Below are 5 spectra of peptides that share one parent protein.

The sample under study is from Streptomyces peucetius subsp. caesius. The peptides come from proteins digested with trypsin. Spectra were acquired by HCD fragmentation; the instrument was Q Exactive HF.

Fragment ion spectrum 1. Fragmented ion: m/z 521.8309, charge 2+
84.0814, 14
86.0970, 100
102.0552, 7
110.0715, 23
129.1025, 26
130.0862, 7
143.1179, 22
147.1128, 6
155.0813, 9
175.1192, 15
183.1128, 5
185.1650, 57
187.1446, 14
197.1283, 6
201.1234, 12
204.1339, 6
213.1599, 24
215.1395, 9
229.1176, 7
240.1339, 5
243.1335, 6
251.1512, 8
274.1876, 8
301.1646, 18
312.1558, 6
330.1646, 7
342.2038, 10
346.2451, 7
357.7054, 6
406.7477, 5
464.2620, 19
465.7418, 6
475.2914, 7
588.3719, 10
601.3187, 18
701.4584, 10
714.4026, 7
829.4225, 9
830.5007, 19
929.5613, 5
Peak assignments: 147.1128 [y1 +K], 346.2451 [y3 +KA], 475.2914 [y4 +E], 588.3719 [y5 +L], 701.4584 [y6 +I], 830.5007 [y7 +E], 929.5613 [y8 +V], 213.1599 [b2 +IV], 342.2038 [b3 +E], 129.1025 [y1-H2O], 130.0862 [y1-NH3], 201.1234 [y2-NH3], 406.7477 [y7-H2O^2], 185.1650 [a2], 229.1176 [VE internal], 243.1335 [EI internal], 84.0814 [imm(K-NH3)], 86.0970 [imm(L/I)], 102.0552 [imm(E)]
Best candidate: IVEILEKAK
Confidence in the match: confident, 99%
Likely interfering peptide: LTDLHAFAR (2+), giving 175.1192 [y1], 215.1395 [b2], 330.1646 [b3], 464.2620 [y4], 601.3187 [y5], 714.4026 [y6]

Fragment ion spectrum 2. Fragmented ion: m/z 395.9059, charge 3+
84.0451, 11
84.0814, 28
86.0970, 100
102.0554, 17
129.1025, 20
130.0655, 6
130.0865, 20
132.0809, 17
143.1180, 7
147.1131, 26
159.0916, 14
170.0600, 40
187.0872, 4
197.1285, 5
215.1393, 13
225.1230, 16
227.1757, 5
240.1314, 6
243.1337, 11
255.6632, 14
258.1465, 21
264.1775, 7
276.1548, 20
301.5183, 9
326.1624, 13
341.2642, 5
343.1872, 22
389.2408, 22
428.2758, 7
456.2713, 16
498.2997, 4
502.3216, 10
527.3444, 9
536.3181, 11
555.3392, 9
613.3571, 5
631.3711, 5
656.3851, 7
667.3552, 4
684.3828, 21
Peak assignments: 147.1131 [y1 +K], 276.1548 [y2 +E], 389.2408 [y3 +L], 502.3216 [y4 +I], 631.3711 [y5 +E], 343.1872 [b2 +WR], 456.2713 [b3 +I], 555.3392 [b4 +V], 684.3828 [b5 +E], 129.1025 [y1-H2O], 130.0865 [y1-NH3], 258.1465 [y2-H2O], 130.0655 [y2-NH3^2], 613.3571 [y5-H2O], 326.1624 [b2-NH3], 667.3552 [b5-NH3], 428.2758 [a3], 527.3444 [a4], 656.3851 [a5], 215.1393 [EI-CO internal], 225.1230 [EI-H2O internal], 227.1757 [IL internal], 243.1337 [EI internal], 498.2997 [RIVE internal], 84.0451 [imm(E-H2O)], 84.0814 [imm(K-NH3)], 86.0970 [imm(L/I)], 102.0554 [imm(E)], 159.0916 [imm(W)]
Best candidate: WRIVEILEK
Confidence in the match: confident, 99%

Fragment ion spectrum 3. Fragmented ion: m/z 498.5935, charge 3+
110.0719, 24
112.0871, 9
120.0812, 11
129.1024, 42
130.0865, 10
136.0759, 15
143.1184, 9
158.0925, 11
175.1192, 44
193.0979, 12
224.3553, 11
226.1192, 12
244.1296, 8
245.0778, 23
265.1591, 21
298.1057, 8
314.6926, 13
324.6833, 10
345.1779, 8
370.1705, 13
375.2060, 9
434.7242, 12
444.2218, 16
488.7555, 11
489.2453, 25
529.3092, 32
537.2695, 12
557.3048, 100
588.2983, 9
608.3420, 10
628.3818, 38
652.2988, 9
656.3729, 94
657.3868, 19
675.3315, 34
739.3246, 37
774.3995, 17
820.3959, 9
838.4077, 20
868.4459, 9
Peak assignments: 537.2695 [y4], 652.2988 [y5 +D], 739.3246 [y6 +S], 370.1705 [y6^2], 838.4077 [y7 +V], 444.2218 [b4], 557.3048 [b5 +L], 656.3729 [b6 +V], 129.1024 [y1-H2O], 130.0865 [y1-NH3], 244.1296 [y2-H2O], 345.1779 [y3-CH4SO], 588.2983 [y5-CH4SO], 675.3315 [y6-CH4SO], 774.3995 [y7-CH4SO], 820.3959 [y7-H2O], 529.3092 [a5], 628.3818 [a6], 112.0871 [imm(R-NH3)]
Best candidate: TREGLVVSDKM[+15.9949]DK
Confidence in the match: confident, 99%

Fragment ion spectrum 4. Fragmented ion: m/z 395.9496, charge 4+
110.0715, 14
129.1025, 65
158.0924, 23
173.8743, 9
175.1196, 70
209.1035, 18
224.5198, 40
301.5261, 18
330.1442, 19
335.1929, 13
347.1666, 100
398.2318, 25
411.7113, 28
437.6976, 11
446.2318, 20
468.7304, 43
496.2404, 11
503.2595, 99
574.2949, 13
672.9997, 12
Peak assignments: 175.1196 [y1 +R], 347.1666 [y3 +GD], 446.2318 [y4 +V], 503.2595 [y5 +G], 574.2949 [y6 +A], 411.7113 [b7^2], 468.7304 [b8^2 +N], 158.0924 [y1-NH3], 330.1442 [y3-NH3], 209.1035 [AH internal], 110.0715 [imm(H)]
Best candidate: LKAHDEQNAAGVGDR
Confidence in the match: confident, 99%

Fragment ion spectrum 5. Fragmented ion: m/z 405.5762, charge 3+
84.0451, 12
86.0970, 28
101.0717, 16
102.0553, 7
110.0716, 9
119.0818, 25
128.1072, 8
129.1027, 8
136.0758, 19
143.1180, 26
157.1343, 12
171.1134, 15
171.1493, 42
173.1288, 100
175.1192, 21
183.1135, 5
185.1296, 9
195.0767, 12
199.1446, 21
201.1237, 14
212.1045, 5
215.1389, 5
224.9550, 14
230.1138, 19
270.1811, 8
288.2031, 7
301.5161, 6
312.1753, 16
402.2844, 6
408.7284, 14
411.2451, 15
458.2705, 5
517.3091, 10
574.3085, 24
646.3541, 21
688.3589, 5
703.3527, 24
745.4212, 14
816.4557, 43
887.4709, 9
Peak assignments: 402.2844 [y3 +RVK], 517.3091 [y4 +D], 646.3541 [y5 +E], 745.4212 [y6 +V], 816.4557 [y7 +A], 408.7284 [y7^2], 458.2705 [y8^2 +V], 201.1237 [b2 +TV], 129.1027 [y1-H2O], 183.1135 [b2-H2O], 173.1288 [a2], 270.1811 [VVA internal], 84.0451 [imm(E-H2O)], 102.0553 [imm(E)]
Best candidate: TVVVAVEDRVK
Confidence in the match: confident, 99%
Likely interfering peptide: TQVALEYVHR (3+), giving 175.1192 [y1], 230.1138 [b2], 411.2451 [y3], 574.3085 [y4], 703.3527 [y5], 887.4709 [y7]

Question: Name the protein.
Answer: Small ribosomal subunit protein uS17 (rpsQ, A0ABY6ID45).

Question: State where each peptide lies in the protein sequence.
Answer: TREGLVVSDKMDK (18-30), TVVVAVEDRVK (31-41), LKAHDEQNAAGVGDR (55-69), WRIVEILEK (84-92), IVEILEKAK (86-94).

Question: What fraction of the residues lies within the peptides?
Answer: Residues covered: 50; residues in the protein: 94; coverage: 53%.